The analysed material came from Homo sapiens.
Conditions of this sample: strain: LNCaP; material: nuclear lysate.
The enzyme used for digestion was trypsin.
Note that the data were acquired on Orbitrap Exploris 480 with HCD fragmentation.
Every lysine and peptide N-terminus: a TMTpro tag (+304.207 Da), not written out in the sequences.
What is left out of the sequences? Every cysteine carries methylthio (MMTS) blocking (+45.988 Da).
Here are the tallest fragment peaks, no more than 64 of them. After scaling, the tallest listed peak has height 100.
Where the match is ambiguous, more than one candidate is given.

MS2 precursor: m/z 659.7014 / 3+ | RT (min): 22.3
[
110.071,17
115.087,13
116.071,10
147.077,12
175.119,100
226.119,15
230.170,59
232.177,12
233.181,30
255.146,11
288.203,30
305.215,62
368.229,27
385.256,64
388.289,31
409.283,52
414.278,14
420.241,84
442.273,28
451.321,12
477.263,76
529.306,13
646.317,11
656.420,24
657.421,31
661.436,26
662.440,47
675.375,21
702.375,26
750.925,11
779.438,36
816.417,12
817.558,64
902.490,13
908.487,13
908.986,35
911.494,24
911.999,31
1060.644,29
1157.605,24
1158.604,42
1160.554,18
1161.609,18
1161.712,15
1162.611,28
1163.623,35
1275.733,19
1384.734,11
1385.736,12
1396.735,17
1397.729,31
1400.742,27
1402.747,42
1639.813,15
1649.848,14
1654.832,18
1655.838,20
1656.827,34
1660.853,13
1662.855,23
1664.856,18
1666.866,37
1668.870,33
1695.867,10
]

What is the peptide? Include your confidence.
1) DGPQNTGADKPLR (prob. 99%)

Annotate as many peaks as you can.
y1 = 175.119, y2 = 288.203, tag ion = 305.215, y3-NH3 = 368.229, y3 = 385.256, y4(2+) = 409.283, b1 = 420.241, b2 = 477.263, b4 = 702.375, y11(2+) = 750.925, y12(2+) = 779.438, b5 = 816.417, y4 = 817.558, y7 = 1060.644, b9 = 1160.554, y9 = 1275.733

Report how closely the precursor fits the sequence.
The deviation from the calculated m/z of 659.7052 is -5.7 ppm.

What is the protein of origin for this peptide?
Far upstream element-binding protein 1 (FUBP1, Q96AE4), residues 224 to 236.

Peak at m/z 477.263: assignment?
The m/z 477.263 peak is b2, meaning the first 2 residues (DG), charge 1+.

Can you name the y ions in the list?
y1, y2, y3, y4, y7, y9, y11 and y12.